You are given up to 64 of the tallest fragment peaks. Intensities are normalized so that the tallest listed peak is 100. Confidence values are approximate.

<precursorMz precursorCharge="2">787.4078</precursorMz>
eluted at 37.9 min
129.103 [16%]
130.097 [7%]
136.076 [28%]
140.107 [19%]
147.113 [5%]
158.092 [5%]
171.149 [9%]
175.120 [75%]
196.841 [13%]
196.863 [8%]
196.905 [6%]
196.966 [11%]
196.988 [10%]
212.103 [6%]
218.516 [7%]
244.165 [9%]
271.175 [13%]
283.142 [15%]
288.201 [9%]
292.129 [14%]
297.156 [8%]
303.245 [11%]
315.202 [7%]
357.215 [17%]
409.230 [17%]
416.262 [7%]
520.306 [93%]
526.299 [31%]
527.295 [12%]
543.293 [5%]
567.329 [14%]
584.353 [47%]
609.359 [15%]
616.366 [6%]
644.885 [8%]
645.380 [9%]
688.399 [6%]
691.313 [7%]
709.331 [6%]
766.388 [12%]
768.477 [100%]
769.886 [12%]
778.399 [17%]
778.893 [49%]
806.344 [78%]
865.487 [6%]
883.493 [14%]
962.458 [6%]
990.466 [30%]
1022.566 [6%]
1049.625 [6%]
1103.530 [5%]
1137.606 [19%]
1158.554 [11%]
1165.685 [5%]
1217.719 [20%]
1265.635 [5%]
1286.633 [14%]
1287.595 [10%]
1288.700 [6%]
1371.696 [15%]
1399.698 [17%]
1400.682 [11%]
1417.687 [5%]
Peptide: GAYQDRDK(prop)PAQIR
How sure: 0.90
Mods: propionylation on K8 | Formula: C67H108N22O22 | Precursor mass error: +0.1 ppm | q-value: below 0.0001 | Protein: T-complex protein 1 subunit delta (CCT4, P50991) | Position in protein: 22-34 | Species: Homo sapiens | Measured neutral mass: 1572.801 Da | Order not fixed by the main ion series: G1-Y3, Q4-D5, P9-A10
Ions assigned: 175.120 = y1 +R, 288.201 = y2 +I, 416.262 = y3 +Q, 584.353 = y5 +PA, 768.477 = y6 +K(prop), 883.493 = y7 +D, 520.306 = y8^2 +R, 292.129 = b3 +GAY, 691.313 = b6 +QDR, 806.344 = b7 +D, 990.466 = b8 +K(prop), 1158.554 = b10 +PA, 1286.633 = b11 +Q, 1399.698 = b12 +I, 158.092 = y1-17, 271.175 = y2-17, 567.329 = y5-17, 865.487 = y7-18, 1022.566 = y8-17, 1137.606 = y9-17, 1371.696 = a12, 778.399 = precursor-18^2, 778.893 = precursor-17^2, 297.156 = int(PAQ), 136.076 = Y immonium

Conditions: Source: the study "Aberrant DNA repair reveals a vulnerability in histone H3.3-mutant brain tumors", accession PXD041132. Species of origin: Homo sapiens. The sample: strain: U2OS; material: cells (histone gel bands from total extract). Proteolysis was carried out with trypsin. Acquisition: HCD on Q Exactive HF.